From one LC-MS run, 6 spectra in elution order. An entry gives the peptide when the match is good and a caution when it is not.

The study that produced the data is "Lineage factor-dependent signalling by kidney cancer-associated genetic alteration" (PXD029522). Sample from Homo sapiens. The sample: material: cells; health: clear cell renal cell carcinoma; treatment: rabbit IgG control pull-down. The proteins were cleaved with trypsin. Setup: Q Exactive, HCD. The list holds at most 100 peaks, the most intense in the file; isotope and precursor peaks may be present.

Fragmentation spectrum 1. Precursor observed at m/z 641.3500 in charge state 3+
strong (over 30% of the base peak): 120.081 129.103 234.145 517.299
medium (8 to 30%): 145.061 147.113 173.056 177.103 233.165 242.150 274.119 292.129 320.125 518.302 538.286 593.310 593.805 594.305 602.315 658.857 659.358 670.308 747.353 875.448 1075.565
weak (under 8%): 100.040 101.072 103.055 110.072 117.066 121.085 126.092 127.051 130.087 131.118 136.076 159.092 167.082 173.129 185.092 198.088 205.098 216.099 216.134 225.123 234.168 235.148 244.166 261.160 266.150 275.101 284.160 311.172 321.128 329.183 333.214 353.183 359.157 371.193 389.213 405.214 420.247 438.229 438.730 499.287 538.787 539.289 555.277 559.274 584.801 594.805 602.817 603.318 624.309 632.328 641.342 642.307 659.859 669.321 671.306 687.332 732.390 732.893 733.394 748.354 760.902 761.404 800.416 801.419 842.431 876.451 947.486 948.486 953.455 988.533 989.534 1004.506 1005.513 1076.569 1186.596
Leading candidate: ERMTTKQLSQELESLK via the M+1 peak - tentative, 40%; alternatively something else - tentative, 60%
What each peak is: y1 at 147.113 | b7 at 875.448 | b7++ at 438.229 | b8 at 988.533 | b9 at 1075.565 | b9++ at 538.286 | b10++ at 602.315 | y1-H2O at 129.103 | y1-NH3 at 130.087 | b10-NH3 at 1186.596 | b10-H2O++ at 593.310 | b10-NH3++ at 593.805 | immonium Q at 101.072 | b7++ M+1 at 438.730 | b9++ M+1 at 538.787 | b9++ M+2 at 539.289 | b10-NH3++ M+1 at 594.305 | b10-NH3++ M+2 at 594.805 | b10++ M+1 at 602.817 | b10++ M+2 at 603.318 | b7 M+1 at 876.451 | b8 M+1 at 989.534 | b9 M+1 at 1076.569

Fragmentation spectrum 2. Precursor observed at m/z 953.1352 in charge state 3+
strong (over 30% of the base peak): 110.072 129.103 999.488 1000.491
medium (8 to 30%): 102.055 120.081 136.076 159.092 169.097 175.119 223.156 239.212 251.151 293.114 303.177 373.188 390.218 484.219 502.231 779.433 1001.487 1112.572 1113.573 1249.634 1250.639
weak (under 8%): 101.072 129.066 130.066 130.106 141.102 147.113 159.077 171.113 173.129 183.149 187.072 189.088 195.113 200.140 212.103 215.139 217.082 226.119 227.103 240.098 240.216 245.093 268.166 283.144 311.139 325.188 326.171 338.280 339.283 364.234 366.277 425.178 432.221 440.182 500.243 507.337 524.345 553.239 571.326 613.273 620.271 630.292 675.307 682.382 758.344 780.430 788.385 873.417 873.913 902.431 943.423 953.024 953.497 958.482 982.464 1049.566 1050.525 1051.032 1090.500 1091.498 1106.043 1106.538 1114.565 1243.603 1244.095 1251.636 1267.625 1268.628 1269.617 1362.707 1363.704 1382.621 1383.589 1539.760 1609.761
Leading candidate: FN(-nh3)KEQQNAFYEILHLPNLNEEQR - fair, 65%; alternatively something else - speculative, 35%
What each peak is: y1 at 175.119 | y2 at 303.177 | y3 at 432.221 | y5 at 675.307 | y6 at 788.385 | y7 at 902.431 | y8 at 999.488 | y8++ at 500.243 | y9 at 1112.572 | y10 at 1249.634 | y11 at 1362.707 | y17++ at 1050.525 | b2 at 245.093 | b3 at 373.188 | b4 at 502.231 | b5 at 630.292 | b6 at 758.344 | b8 at 943.423 | b9 at 1090.500 | b11 at 1382.621 | b14++ at 873.417 | y8-NH3 at 982.464 | y18-NH3++ at 1106.043 | b4-H2O at 484.219 | b5-NH3 at 613.273 | int(PN) at 212.103 | int(LH-CO) at 223.156 | int(N(-nh3)K) at 226.119 | int(LH) at 251.151 | int(FY-CO) at 283.144 | int(YE) at 293.114 | int(FY) at 311.139 | int(LPN) at 325.188 | int(ILH) at 364.234 | int(FYE) at 440.182 | immonium Q at 101.072 | immonium E at 102.055 | immonium H at 110.072 | immonium F at 120.081 | immonium Y at 136.076 | b14++ M+1 at 873.913 | y8 M+1 at 1000.491 | y8 M+2 at 1001.487 | y17++ M+1 at 1051.032 | b9 M+1 at 1091.498 | y18-NH3++ M+1 at 1106.538 | y9 M+1 at 1113.573 | y10 M+1 at 1250.639 | y10 M+2 at 1251.636 | y11 M+1 at 1363.704

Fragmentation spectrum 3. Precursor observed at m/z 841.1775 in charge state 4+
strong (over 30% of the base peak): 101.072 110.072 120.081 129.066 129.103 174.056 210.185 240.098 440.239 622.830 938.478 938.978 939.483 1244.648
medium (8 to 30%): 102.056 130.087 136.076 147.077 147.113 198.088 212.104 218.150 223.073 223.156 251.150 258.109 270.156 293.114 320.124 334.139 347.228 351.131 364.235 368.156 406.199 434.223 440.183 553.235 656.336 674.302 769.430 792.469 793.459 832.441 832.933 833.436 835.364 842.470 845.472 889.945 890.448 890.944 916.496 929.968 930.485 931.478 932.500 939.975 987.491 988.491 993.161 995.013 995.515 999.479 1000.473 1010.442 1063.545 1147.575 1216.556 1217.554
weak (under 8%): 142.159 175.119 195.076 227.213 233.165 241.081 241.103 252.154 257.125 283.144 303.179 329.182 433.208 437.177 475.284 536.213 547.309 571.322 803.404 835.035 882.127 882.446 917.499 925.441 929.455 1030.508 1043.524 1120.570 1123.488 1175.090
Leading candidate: EQQNAFYEILHLPN(deam)LTEEQRN(deam)GFIQSLK - good, 95%
Chemical formula: C150H229N39O49; Share of listed intensity explained: 48%; Source protein: Immunoglobulin G-binding protein A (spa, P38507); Protein positions: 277-304
What each peak is: y1 at 147.113 | y3 at 347.228 | y4 at 475.284 | y7 at 792.469 | y14++ at 832.441 | y15++ at 889.945 | y16++ at 938.478 | y17++ at 995.013 | y18++ at 1063.545 | y22+++ at 882.127 | b2 at 258.109 | b8 at 1010.442 | b9 at 1123.488 | b23+++ at 925.441 | y1-H2O at 129.103 | y1-NH3 at 130.087 | y8-NH3 at 890.448 | y16-H2O++ at 929.455 | y16-NH3++ at 929.968 | b2-H2O at 240.098 | b2-NH3 at 241.081 | b3-H2O at 368.156 | b5-H2O at 553.235 | a1 at 102.056 | int(N(deam)GF) at 320.124 | int(IQS) at 329.182 | int(ILH) at 364.235 | int(YEI) at 406.199 | int(N(deam)GFI) at 433.208 | int(FYE) at 440.183 | immonium Q at 101.072 | immonium H at 110.072 | immonium F at 120.081 | immonium Y at 136.076 | b2-H2O M+1 at 241.103 | y16++ M+1 at 938.978 | y16++ M+2 at 939.483 | y17++ M+1 at 995.515

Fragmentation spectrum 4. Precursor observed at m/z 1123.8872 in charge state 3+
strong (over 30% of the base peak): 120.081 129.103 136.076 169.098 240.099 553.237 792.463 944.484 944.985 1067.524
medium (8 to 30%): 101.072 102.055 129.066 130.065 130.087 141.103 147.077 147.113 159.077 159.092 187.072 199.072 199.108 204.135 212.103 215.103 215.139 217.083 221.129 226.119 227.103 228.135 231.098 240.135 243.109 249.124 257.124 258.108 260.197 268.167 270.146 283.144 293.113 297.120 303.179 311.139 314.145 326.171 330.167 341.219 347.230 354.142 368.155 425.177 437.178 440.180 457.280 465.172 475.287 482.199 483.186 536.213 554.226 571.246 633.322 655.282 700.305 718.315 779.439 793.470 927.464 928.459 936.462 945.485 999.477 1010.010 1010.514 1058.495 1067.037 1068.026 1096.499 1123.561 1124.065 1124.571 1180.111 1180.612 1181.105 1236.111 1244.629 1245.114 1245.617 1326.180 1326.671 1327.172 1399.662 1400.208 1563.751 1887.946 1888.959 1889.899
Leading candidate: EQQNAFYEILNMPNLNEEQRN(deam)GFIQSLK via the M+1 peak - good, 90%
Chemical formula: C147H226N40O49S; Share of listed intensity explained: 61%; Source protein: Immunoglobulin G-binding protein A (spa, P38507); Protein positions: 161-188
What each peak is: y1 at 147.113 | y2 at 260.197 | y3 at 347.230 | y4 at 475.287 | y7 at 792.463 | y16 at 1887.946 | y16++ at 944.484 | y17++ at 1010.010 | y18++ at 1067.037 | y20++ at 1180.111 | y21++ at 1244.629 | y22++ at 1326.180 | b2 at 258.108 | b5 at 571.246 | b6 at 718.315 | y1-H2O at 129.103 | y1-NH3 at 130.087 | y4-H2O at 457.280 | y18-NH3++ at 1058.495 | y21-NH3++ at 1236.111 | b2-H2O at 240.099 | b3-H2O at 368.155 | b4-H2O at 482.199 | b4-NH3 at 483.186 | b5-H2O at 553.237 | b5-NH3 at 554.226 | b6-H2O at 700.305 | a1 at 102.055 | int(PN) at 212.103 | int(LN) at 228.135 | int(QN) at 243.109 | int(QQ) at 257.124 | int(FY-CO) at 283.144 | int(YE) at 293.113 | int(FY) at 311.139 | int(QNA) at 314.145 | int(ILN) at 341.219 | int(FYE) at 440.180 | immonium Q at 101.072 | immonium F at 120.081 | immonium Y at 136.076 | y7 M+1 at 793.470 | y16++ M+1 at 944.985 | y16++ M+2 at 945.485 | y17++ M+1 at 1010.514 | y20++ M+1 at 1180.612 | y20++ M+2 at 1181.105 | y22++ M+1 at 1326.671 | y22++ M+2 at 1327.172 | y16 M+1 at 1888.959

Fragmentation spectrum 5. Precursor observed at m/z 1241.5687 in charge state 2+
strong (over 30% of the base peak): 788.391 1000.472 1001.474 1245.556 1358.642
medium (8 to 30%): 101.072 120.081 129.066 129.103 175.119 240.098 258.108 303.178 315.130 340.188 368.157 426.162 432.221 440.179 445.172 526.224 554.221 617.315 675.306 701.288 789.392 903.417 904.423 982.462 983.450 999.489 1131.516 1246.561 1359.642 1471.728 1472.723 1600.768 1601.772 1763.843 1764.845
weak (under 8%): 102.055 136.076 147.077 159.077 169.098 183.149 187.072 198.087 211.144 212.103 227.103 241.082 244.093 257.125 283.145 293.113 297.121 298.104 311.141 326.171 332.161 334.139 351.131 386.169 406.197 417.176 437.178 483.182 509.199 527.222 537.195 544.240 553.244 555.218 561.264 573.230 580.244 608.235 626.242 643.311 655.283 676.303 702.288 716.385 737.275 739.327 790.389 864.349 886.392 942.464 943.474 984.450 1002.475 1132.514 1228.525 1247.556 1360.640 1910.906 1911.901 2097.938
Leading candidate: EQQN(deam)AFYEILNMPN(deam)LNEEQR - firm, 98%
Chemical formula: C106H160N28O39S; Share of listed intensity explained: 79%; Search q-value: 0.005; Source protein: Immunoglobulin G-binding protein A (spa, P38507); Protein positions: 161-180
What each peak is: y1 at 175.119 | y2 at 303.178 | y3 at 432.221 | y4 at 561.264 | y5 at 675.306 | y6 at 788.391 | y7 at 903.417 | y8 at 1000.472 | y9 at 1131.516 | y10 at 1245.556 | y11 at 1358.642 | y12 at 1471.728 | y13 at 1600.768 | y14 at 1763.843 | y15 at 1910.906 | b2 at 258.108 | b3 at 386.169 | y4-NH3 at 544.240 | y7-NH3 at 886.392 | y8-H2O at 982.462 | y8-NH3 at 983.450 | y10-NH3 at 1228.525 | b2-H2O at 240.098 | b2-NH3 at 241.082 | b3-H2O at 368.157 | b4-H2O at 483.182 | b5-H2O at 554.221 | b6-H2O at 701.288 | b7-H2O at 864.349 | a1 at 102.055 | int(N(deam)A-CO) at 159.077 | int(N(deam)A) at 187.072 | int(QN(deam)) at 244.093 | int(QQ) at 257.125 | int(FY-CO) at 283.145 | int(YE) at 293.113 | int(FY) at 311.141 | int(QN(deam)A) at 315.130 | int(PN(deam)L) at 326.171 | int(N(deam)AF) at 334.139 | int(YEI) at 406.197 | int(FYE) at 440.179 | immonium Q at 101.072 | immonium F at 120.081 | immonium Y at 136.076 | b6-H2O M+1 at 702.288 | y6 M+1 at 789.392 | y6 M+2 at 790.389 | y7 M+1 at 904.423 | y8-NH3 M+1 at 984.450 | y8 M+1 at 1001.474 | y8 M+2 at 1002.475 | y9 M+1 at 1132.514 | y10 M+1 at 1246.561 | y10 M+2 at 1247.556 | y11 M+1 at 1359.642 | y11 M+2 at 1360.640 | y12 M+1 at 1472.723 | y13 M+1 at 1601.772 | y14 M+1 at 1764.845 | y15 M+1 at 1911.901

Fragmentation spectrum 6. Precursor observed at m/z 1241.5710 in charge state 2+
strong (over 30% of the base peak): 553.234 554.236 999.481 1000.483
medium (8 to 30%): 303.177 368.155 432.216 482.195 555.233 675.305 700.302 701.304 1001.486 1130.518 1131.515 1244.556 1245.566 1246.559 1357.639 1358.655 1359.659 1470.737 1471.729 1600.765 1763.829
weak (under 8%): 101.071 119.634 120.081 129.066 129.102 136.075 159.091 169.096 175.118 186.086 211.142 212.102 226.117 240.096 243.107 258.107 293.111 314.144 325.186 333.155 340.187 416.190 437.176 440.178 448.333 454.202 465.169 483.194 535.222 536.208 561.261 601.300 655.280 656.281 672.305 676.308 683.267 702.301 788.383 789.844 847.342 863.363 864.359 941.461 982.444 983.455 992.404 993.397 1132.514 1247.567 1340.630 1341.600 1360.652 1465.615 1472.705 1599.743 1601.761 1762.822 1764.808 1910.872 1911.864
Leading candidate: EQQNAFYEILN(deam)MPNLNEEQR via the M+1 peak - good, 90%
Chemical formula: C106H161N29O38S; Share of listed intensity explained: 81%; Source protein: Immunoglobulin G-binding protein A (spa, P38507); Protein positions: 161-180
What each peak is: y1 at 175.118 | y2 at 303.177 | y3 at 432.216 | y4 at 561.261 | y5 at 675.305 | y6 at 788.383 | y8 at 999.481 | y9 at 1130.518 | y10 at 1245.566 | y11 at 1358.655 | y12 at 1471.729 | y13 at 1600.765 | y14 at 1763.829 | y15 at 1910.872 | b2 at 258.107 | y8-NH3 at 982.444 | y11-H2O at 1340.630 | y11-NH3 at 1341.600 | b2-H2O at 240.096 | b3-H2O at 368.155 | b4-H2O at 482.195 | b5-H2O at 553.234 | b6-H2O at 700.302 | b7-H2O at 863.363 | b7-NH3 at 864.359 | b8-H2O at 992.404 | b8-NH3 at 993.397 | b12-NH3 at 1465.615 | int(NA) at 186.086 | int(PN) at 212.102 | int(QN) at 243.107 | int(YE) at 293.111 | int(QNA) at 314.144 | int(PNL) at 325.186 | int(NAF) at 333.155 | int(FYE) at 440.178 | immonium Q at 101.071 | immonium F at 120.081 | immonium Y at 136.075 | b4-H2O M+1 at 483.194 | b5-H2O M+1 at 554.236 | y5 M+1 at 676.308 | b6-H2O M+1 at 701.304 | b6-H2O M+2 at 702.301 | y8-NH3 M+1 at 983.455 | y8 M+1 at 1000.483 | y8 M+2 at 1001.486 | y9 M+1 at 1131.515 | y9 M+2 at 1132.514 | y10 M+1 at 1246.559 | y10 M+2 at 1247.567 | y11 M+1 at 1359.659 | y11 M+2 at 1360.652 | y13 M+1 at 1601.761 | y15 M+1 at 1911.864